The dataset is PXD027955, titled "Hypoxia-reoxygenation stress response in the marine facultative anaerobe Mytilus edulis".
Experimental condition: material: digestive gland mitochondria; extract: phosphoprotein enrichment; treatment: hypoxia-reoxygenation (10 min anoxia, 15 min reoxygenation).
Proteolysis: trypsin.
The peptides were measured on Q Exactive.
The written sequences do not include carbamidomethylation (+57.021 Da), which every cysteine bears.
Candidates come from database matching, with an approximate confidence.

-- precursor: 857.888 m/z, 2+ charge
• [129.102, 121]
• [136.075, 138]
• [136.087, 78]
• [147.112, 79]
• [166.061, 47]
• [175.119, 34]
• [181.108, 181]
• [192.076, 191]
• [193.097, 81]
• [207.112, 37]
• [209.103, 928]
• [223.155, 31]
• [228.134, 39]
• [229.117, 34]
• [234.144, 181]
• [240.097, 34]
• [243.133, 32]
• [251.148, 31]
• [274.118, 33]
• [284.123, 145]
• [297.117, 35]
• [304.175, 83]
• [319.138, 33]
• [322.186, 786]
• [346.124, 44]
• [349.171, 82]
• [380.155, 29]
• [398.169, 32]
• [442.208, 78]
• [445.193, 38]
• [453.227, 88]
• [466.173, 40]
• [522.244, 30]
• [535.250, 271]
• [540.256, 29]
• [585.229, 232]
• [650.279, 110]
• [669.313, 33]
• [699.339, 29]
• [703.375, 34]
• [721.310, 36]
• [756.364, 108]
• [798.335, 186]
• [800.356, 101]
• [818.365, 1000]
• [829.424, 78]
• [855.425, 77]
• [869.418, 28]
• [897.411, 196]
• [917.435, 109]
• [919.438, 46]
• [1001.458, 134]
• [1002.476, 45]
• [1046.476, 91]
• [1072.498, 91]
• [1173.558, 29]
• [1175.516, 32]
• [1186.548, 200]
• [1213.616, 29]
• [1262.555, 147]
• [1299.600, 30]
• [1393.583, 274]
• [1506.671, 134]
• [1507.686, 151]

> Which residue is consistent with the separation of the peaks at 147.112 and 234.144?
Delta = 87.032; match: serine (S) (residue mass 87.032).

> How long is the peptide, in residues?
Residue count: 15.

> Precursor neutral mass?
With 1.00728 as the proton mass, (m/z − 1.00728) × 2 = 1713.761 Da.

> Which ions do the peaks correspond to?
147.112	y1 +K
234.144	y2 +S
349.171	y3 +D
535.250	y4 +W
650.279	y5 +D
721.310	y6 +A
818.365	y7 +P
917.435	y8 +V
1046.476	y9 +E
1175.516	y10 +E
1262.555	y11 +S
1393.583	y12 +M
1506.671	y13 +L
209.103	b2 +AH
322.186	b3 +L
453.227	b4 +M
540.256	b5 +S
798.335	b7 +EE
897.411	b8 +V
129.102	y1-H2O
800.356	y7-H2O
304.175	b3-H2O
522.244	b5-H2O
181.108	a2
869.418	a8
223.155	internal HL-CO
229.117	internal EV
251.148	internal HL
284.123	internal PAD
346.124	internal SEE
445.193	internal SEEV
585.229	internal PADWD
1507.686	y13 isotope

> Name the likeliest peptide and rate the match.
AHLMSEEVPADWDSK
Confidence: high
Other possibilities: -

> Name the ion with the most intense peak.
Assignment for m/z 818.365: y7, i.e. the last 7 residues (PADWDSK), charge 1+.

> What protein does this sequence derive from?
Protein disulfide-isomerase (MEDL_49254, A0A8S3TYR7), residues 349 to 363.

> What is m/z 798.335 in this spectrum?
The annotation at m/z 798.335 is b7, which stands for the first 7 residues (AHLMSEE), charge 1+.

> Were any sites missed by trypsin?
Missed sites: 0.